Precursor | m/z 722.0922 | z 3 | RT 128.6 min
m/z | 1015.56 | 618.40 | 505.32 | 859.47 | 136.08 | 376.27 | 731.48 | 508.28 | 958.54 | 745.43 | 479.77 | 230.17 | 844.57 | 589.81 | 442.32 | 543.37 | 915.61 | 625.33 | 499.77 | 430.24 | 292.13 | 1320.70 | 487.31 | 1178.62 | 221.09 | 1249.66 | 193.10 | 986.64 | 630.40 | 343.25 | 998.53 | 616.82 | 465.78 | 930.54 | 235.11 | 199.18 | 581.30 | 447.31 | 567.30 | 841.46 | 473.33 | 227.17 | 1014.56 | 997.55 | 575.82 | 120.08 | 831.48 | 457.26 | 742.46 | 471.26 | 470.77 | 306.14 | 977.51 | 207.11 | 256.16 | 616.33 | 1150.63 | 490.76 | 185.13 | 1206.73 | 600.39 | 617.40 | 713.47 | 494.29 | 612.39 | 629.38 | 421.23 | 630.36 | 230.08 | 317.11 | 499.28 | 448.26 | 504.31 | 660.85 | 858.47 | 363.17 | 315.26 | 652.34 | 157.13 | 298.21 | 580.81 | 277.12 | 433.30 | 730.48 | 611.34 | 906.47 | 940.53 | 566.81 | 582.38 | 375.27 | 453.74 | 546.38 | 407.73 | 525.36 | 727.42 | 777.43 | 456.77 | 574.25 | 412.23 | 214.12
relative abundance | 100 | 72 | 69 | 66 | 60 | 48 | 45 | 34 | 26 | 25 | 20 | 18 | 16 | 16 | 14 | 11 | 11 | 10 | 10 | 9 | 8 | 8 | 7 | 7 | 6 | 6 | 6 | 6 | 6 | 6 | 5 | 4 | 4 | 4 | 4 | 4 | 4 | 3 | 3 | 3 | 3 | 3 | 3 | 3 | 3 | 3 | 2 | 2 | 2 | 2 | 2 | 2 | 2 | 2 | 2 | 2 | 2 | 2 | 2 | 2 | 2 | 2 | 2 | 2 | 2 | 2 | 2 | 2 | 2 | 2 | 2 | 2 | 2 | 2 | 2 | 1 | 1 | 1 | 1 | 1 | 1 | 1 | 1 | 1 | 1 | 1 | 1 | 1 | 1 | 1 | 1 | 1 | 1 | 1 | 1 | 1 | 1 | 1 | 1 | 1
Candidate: (+229.16)-LVTSDNVGYAALLLEK(+229.16)
Confidence: very high
Mods: a TMT 6/10/11-plex tag on the N-terminus and a TMT 6/10/11-plex tag on K16
Theoretical neutral mass: 2163.2557 Da
Bonds covered: 15 of 15
Protein: Neutral ceramidase (CDase, Q9VA70)
Measured neutral mass: 2163.255 Da
Order not shown by the fragments: none
Labelled peaks: 376.27 = y1; 505.32 = y2; 618.40 = y3; 731.48 = y4; 844.57 = y5; 915.61 = y6; 986.64 = y7; 1206.73 = y9; 343.25 = b1; 442.32 = b2; 543.37 = b3; 630.40 = b4; 745.43 = b5; 859.47 = b6; 958.54 = b7; 1015.56 = b8; 1178.62 = b9; 1249.66 = b10; 1320.70 = b11; 487.31 = y2-H2O; 600.39 = y3-H2O; 713.47 = y4-H2O; 525.36 = b3-H2O; 612.39 = b4-H2O; 727.42 = b5-H2O; 841.46 = b6-H2O; 940.53 = b7-H2O; 997.55 = b8-H2O; 998.53 = b8-NH3; 315.26 = a1; 831.48 = a6; 930.54 = a7; 1150.63 = a9; 157.13 = int. AL-CO; 185.13 = int. AL; 193.10 = int. GY-CO; 199.18 = int. LL-CO; 207.11 = int. YA-CO; 214.12 = int. NV; 221.09 = int. GY; 227.17 = int. LL; 230.08 = int. DN; 235.11 = int. YA; 256.16 = int. AAL; 292.13 = int. GYA; 298.21 = int. ALL; 306.14 = int. YAA; 317.11 = int. SDN; 363.17 = int. GYAA; 136.08 = imm(Y); 230.17 = tag ion

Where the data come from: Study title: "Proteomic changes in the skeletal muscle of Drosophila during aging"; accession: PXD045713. Source species: Drosophila melanogaster. Sample conditions: run type: fraction series; strain: w1118; material: thorax (skeletal muscle), male; mixed conditions: age 1 week and 8 weeks; fraction: 3. The enzyme used for digestion was trypsin. The measurements used Orbitrap Fusion as the mass spectrometer and HCD for fragmentation.